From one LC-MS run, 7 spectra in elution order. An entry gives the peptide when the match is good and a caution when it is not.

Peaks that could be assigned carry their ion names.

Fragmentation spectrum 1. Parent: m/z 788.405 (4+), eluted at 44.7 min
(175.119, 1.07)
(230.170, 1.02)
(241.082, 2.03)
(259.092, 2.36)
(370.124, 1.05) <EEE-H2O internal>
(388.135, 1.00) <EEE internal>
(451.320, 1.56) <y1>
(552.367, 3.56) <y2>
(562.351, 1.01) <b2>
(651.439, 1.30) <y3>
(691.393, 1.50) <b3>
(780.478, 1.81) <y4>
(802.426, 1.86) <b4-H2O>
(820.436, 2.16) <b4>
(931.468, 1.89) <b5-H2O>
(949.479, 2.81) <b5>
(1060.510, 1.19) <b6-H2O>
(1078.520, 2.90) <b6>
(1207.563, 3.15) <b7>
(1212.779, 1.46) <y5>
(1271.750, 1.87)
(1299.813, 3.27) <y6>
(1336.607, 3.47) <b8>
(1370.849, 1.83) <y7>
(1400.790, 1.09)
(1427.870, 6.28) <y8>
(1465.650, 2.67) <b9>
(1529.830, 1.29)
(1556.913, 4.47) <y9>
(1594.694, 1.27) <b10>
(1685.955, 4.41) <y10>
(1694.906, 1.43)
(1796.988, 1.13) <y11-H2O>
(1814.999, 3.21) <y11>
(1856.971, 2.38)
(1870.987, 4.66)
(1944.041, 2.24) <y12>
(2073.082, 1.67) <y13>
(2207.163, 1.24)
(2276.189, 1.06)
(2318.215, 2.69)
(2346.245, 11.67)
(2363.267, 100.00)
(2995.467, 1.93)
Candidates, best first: {"(+304.21)-KEEEEEEEEEEGASK(+304.21)EVTK(+304.21)": "90%", "K(+304.21)EEEEEEEEEEGASK(+304.21)EVTK(+304.21)": "5%"}
Modifications: a TMTpro tag on the N-terminus, a TMTpro tag on K15 and a TMTpro tag on K19
Cleavages seen: 17 of 18

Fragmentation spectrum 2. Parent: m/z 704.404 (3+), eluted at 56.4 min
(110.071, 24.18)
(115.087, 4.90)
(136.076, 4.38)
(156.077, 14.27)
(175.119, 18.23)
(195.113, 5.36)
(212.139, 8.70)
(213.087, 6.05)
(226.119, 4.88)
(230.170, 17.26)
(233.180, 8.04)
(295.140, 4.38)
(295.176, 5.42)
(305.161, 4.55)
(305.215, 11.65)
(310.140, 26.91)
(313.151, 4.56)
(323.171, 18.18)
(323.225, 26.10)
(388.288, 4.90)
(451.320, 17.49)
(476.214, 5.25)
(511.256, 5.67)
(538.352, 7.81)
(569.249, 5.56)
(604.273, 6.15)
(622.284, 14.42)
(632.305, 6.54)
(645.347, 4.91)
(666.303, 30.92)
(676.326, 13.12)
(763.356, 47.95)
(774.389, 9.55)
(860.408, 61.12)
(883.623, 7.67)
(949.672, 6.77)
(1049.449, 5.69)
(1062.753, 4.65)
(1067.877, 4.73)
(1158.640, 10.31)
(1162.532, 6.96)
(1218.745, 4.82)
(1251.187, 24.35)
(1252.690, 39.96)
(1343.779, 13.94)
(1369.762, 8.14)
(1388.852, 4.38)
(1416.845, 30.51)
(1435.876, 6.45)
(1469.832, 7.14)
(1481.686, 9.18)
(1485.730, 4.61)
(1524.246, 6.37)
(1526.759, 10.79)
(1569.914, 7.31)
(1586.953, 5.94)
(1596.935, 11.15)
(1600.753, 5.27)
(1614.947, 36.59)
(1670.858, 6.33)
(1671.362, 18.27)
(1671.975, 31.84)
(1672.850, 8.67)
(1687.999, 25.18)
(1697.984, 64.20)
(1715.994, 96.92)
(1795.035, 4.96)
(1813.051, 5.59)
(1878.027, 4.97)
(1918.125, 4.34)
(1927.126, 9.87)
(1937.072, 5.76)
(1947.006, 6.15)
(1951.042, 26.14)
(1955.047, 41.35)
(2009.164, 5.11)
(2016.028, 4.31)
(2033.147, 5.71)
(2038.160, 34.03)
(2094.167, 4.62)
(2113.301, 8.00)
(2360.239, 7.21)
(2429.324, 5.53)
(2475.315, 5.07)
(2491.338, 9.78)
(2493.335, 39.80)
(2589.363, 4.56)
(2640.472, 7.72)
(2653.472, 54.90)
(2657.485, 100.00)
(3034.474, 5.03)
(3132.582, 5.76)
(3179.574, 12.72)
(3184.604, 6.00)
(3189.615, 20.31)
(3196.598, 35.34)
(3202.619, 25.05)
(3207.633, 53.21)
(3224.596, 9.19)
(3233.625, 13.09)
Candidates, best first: no confident match

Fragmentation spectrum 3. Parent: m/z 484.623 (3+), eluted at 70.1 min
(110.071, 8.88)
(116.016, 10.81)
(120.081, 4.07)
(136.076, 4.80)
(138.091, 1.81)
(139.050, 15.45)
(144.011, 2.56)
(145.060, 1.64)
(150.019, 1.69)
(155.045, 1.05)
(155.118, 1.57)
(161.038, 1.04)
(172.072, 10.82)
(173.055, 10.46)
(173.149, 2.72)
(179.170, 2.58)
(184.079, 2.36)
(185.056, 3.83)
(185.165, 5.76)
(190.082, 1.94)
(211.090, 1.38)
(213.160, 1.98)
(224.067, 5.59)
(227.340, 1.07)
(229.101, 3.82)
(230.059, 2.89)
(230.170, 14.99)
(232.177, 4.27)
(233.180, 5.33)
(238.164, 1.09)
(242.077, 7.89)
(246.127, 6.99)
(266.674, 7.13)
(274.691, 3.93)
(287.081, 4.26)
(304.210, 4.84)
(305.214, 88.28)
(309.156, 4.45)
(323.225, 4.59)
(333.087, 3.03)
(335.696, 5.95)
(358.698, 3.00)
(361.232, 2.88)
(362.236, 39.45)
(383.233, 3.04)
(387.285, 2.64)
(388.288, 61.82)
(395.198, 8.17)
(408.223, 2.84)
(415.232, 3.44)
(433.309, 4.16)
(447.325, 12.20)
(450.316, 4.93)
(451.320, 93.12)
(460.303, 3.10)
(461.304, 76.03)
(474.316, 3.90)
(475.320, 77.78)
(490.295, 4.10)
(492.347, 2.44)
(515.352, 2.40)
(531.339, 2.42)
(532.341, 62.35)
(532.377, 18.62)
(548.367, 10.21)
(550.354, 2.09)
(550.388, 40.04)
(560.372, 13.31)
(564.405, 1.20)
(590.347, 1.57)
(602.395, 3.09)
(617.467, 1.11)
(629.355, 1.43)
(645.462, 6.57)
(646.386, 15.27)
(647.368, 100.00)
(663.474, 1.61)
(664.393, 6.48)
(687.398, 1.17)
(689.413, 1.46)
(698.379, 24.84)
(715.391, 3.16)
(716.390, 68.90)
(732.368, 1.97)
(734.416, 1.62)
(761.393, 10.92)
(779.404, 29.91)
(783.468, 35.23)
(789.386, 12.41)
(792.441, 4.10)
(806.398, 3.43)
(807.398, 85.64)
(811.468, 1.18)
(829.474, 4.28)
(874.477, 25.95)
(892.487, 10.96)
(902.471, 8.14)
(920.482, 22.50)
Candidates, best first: not identified

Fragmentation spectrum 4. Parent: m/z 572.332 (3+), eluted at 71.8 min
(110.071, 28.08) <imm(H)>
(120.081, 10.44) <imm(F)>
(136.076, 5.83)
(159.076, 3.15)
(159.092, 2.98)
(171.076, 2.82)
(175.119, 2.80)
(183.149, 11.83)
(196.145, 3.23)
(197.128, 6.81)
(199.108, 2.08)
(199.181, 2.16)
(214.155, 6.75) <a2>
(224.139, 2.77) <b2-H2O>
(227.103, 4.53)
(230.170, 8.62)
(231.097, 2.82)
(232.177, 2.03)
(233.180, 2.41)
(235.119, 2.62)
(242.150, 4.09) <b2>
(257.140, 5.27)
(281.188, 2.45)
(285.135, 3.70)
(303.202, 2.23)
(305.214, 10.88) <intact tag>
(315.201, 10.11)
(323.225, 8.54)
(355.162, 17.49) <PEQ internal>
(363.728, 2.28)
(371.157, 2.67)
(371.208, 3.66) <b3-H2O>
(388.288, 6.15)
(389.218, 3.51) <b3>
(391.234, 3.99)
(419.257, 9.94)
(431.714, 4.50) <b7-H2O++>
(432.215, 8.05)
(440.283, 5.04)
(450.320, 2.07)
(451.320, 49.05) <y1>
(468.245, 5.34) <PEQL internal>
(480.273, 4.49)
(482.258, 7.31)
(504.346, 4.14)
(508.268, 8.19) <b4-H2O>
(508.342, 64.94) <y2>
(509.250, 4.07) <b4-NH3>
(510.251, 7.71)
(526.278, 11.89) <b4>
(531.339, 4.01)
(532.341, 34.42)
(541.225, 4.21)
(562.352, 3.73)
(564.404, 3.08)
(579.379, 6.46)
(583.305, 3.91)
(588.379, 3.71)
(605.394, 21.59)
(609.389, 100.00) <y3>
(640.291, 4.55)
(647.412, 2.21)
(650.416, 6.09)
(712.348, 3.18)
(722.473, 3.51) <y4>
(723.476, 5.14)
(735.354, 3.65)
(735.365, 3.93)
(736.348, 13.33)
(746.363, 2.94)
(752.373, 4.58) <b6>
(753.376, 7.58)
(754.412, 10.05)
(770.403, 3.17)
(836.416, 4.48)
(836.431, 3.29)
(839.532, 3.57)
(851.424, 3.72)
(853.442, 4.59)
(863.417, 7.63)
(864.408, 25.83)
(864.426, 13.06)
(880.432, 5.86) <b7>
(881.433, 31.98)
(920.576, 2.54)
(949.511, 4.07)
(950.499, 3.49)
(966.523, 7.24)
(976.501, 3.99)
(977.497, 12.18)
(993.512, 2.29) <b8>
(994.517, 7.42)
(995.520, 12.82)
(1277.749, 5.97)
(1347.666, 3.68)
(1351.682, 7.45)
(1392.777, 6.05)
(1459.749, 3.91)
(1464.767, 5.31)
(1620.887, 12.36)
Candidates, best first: {"QLFHPEQLITGK(+304.21)": "99%"}
Modifications: a TMTpro tag on K12
Cleavages seen: 9 of 11

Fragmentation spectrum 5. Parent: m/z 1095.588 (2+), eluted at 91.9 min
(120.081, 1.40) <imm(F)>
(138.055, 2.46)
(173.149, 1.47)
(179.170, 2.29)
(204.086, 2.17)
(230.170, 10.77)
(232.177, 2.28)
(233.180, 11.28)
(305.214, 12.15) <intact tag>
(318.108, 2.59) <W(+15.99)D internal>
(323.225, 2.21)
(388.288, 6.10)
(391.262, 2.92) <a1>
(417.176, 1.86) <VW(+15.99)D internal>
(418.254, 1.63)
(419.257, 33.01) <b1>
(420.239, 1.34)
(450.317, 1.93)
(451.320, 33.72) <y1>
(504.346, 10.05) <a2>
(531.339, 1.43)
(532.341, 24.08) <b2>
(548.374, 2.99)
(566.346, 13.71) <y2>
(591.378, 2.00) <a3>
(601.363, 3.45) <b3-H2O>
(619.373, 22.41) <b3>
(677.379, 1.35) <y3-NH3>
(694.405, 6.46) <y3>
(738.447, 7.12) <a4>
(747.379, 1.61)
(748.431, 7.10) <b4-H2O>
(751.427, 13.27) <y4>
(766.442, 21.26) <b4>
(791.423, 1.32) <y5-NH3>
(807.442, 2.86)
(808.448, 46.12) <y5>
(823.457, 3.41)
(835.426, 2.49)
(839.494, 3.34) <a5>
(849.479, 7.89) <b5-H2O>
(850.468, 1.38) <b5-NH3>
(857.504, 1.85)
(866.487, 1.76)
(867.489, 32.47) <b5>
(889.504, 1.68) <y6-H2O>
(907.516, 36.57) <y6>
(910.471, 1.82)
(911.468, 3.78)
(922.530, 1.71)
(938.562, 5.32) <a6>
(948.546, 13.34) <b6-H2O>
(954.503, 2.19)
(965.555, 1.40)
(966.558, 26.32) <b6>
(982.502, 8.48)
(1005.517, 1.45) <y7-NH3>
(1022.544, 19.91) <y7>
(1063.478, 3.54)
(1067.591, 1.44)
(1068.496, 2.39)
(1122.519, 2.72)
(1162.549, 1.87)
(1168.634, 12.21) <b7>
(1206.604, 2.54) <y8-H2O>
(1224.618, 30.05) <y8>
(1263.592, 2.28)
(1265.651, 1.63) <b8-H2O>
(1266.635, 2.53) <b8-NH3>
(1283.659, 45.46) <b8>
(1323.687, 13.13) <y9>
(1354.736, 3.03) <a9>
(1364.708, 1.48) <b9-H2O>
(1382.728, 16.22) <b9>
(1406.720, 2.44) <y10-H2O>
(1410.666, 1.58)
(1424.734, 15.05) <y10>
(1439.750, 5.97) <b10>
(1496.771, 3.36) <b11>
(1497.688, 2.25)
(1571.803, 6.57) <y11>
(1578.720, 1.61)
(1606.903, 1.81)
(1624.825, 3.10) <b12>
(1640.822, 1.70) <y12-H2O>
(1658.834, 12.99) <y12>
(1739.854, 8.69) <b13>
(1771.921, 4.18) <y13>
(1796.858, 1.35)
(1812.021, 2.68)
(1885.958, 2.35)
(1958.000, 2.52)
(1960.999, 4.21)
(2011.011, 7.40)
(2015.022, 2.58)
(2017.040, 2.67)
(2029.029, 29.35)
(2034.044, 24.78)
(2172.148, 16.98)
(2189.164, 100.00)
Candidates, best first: {"(+304.21)-NISFTVW(+15.99)DVGGQDK(+304.21)": "90%"}
Modifications: a TMTpro tag on the N-terminus, oxidation on W7 and a TMTpro tag on K14
Cleavages seen: 13 of 13

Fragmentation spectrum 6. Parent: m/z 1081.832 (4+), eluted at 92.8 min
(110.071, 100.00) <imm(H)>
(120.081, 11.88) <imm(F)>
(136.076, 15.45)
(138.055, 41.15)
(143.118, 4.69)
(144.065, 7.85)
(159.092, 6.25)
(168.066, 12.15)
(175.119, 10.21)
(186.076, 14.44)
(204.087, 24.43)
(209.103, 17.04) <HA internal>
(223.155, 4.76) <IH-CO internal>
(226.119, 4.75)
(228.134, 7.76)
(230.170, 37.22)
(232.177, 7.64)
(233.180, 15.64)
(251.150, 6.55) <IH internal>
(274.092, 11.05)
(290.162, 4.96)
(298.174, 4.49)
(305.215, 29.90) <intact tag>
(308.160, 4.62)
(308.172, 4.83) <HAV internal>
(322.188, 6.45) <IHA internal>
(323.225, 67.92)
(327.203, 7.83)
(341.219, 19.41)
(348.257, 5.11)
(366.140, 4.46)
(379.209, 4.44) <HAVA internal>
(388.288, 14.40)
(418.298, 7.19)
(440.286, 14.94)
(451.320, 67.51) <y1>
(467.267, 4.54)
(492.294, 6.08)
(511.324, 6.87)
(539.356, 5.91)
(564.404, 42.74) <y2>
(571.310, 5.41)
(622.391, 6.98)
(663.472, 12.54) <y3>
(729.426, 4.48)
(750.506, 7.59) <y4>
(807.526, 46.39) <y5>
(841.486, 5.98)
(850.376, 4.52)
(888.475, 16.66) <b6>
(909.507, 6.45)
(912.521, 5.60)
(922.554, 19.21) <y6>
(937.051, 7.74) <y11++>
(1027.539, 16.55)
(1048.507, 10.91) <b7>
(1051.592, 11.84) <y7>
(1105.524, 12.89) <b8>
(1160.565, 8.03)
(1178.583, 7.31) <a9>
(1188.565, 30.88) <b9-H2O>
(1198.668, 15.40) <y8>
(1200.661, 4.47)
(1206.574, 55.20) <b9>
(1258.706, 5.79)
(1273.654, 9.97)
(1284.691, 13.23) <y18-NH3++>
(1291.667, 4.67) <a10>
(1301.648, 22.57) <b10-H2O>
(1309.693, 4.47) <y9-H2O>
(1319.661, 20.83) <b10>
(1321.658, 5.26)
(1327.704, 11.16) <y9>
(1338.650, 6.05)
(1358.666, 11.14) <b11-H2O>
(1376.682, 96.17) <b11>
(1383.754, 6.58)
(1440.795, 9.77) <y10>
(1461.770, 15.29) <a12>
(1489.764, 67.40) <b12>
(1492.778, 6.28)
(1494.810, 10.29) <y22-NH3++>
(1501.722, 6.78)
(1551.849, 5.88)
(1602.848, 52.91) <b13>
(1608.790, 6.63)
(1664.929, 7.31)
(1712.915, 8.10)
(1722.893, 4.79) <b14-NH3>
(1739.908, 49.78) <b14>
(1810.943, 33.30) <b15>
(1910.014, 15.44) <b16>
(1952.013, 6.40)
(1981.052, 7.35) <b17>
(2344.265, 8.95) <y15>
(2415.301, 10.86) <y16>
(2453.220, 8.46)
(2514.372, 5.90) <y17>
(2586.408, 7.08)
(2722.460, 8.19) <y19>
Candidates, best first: {"(+304.21)-QTIGN(-17.03)SC(+57.02)GTIGLIHAVANNQDK(+304.21)LEFEDGSVLK(+304.21)": "40%", "(+304.21)-Q(-17.03)TIGNSC(+57.02)GTIGLIHAVANNQDK(+304.21)LEFEDGSVLK(+304.21)": "30%", "anything else": "30%"}

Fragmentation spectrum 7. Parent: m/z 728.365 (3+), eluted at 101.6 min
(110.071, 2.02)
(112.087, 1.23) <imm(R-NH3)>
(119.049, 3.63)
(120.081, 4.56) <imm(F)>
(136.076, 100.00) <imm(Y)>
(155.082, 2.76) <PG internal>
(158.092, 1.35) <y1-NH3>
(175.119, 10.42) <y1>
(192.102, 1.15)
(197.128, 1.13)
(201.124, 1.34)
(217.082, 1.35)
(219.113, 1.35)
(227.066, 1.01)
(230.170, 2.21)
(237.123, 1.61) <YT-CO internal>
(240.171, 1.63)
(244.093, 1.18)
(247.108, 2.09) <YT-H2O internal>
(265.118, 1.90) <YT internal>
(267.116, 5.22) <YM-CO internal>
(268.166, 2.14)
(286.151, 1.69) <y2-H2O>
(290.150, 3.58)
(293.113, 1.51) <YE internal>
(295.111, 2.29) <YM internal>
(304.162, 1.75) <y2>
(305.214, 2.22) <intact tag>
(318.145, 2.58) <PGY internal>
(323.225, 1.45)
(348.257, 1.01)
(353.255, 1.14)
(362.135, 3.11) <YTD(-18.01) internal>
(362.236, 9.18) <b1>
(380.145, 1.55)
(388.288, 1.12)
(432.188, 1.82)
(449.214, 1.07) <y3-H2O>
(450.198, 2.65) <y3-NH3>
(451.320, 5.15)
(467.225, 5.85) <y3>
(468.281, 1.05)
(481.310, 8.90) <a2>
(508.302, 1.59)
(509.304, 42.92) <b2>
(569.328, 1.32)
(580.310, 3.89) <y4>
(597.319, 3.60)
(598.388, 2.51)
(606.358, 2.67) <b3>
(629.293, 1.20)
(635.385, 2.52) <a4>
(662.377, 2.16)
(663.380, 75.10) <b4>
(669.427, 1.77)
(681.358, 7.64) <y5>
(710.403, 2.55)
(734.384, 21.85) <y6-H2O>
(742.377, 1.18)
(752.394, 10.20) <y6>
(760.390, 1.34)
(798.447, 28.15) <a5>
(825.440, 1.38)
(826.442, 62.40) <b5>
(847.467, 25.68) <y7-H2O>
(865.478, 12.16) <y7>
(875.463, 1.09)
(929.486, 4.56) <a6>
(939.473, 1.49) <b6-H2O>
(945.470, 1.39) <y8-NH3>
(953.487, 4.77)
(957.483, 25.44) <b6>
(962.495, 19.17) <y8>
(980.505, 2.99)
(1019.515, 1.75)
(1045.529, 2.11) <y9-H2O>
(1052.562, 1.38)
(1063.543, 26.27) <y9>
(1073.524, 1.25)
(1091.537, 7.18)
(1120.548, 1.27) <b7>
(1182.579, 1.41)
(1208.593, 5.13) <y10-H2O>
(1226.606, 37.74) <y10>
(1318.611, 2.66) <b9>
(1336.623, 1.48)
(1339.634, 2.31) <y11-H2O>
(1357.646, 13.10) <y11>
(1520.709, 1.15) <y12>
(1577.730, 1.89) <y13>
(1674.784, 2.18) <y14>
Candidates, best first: {"(+304.21)-GFPGYMYTD(-18.01)LATIYER": "70%", "(+304.21)-GFPGYMYT(-18.01)DLATIYER": "5%", "anything else": "25%"}

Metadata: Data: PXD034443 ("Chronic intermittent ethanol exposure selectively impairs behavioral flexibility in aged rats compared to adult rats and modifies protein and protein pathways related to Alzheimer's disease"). The sample material stems from Rattus norvegicus. Experimental condition: material: hippocampus; time: young adult (8 weeks old at start); tmt mix: ethanol gavage and water gavage rats; fraction: 7. Digestion was done with trypsin. Recorded on Q Exactive HF.